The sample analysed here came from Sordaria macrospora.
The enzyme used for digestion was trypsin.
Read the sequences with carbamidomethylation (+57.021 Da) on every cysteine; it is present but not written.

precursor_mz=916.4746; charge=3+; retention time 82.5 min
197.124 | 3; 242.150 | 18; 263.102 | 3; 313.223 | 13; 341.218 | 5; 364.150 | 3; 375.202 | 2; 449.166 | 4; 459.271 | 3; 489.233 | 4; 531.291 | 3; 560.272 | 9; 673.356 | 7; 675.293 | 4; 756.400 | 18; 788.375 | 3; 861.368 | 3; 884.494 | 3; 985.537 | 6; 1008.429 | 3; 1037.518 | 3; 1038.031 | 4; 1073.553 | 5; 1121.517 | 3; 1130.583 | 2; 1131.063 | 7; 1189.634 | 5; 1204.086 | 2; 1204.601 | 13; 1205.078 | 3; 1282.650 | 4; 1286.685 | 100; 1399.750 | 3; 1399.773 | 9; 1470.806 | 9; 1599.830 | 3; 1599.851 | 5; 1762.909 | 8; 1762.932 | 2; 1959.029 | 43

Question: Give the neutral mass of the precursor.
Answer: A neutral mass of 2746.402 Da follows from (m/z − 1.00728) × 3.

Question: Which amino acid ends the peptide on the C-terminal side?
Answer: The residue is arginine (R).

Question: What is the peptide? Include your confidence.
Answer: AIGVFDADPVYEALPGFTKPAEGNLR
ID confidence: very strong

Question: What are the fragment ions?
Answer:
y12: 1286.685
y18: 1959.029
b3: 242.150
y7: 756.400
a4: 313.223
y13: 1399.773
internal PVYEA: 560.272
y14: 1470.806
y16: 1762.909
internal PVYEAL: 673.356
y9: 985.537
b4: 341.218
y15: 1599.851
y11: 1189.634
internal PVYE: 489.233
internal FDAD: 449.166
y8: 884.494
internal PGFTK: 531.291
y4: 459.271
internal FD: 263.102
internal YEA: 364.150
y22²⁺: 1204.086

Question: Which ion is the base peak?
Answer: The ion observed at m/z 1286.685 is y12. It represents the last 12 residues (PGFTKPAEGNLR), charge 1+.

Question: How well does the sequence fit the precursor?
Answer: Error +1.9 ppm vs. calculated m/z 916.4728.

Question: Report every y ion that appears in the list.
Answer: y4, y7, y8, y9, y11, y12, y13, y14, y15, y16, y18 and y22.